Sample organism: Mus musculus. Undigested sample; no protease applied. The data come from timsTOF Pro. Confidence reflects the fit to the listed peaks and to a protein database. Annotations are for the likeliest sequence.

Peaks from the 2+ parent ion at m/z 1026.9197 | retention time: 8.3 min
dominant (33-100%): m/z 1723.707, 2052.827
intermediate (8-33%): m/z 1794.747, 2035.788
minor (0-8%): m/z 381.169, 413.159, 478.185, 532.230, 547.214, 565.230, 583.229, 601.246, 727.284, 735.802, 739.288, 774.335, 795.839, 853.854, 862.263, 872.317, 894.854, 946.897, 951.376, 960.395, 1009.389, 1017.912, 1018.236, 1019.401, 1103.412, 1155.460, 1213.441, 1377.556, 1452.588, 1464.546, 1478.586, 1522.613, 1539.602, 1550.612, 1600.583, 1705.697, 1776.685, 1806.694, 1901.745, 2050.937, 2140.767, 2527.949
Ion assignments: 532.230 = y_5, 774.335 = y_7, 1155.460 = y_10, 1452.588 = y_13, 1539.602 = y_14, 1723.707 = y_16, 1794.747 = y_17, 601.246 = b_6, 1806.694 = b_17, 960.395 = b_18 2+, 1522.613 = y_14-NH3, 1705.697 = y_16-H2O, 853.854 = y_16-NH3 2+, 583.229 = b_6-H2O, 894.854 = b_17-H2O 2+, 1901.745 = b_18-H2O, 951.376 = b_18-H2O 2+, 1017.912 = precursor-H2O 2+, 2052.827 = precursor
Putative peptide: EEAPSSPAEDEHNQNGNLD
Match confidence: confident
Other candidates: n/a
Modified residues: none
Formula: C81H121N25O38
Error: -2.7 ppm
Cleavages seen: 9 of 18
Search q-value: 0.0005
From protein: Dual specificity calcium/calmodulin-dependent 3',5'-cyclic nucleotide phosphodiesterase 1B (Pde1b, Q01065)
Location: 517-535
Protein's organism: Mus musculus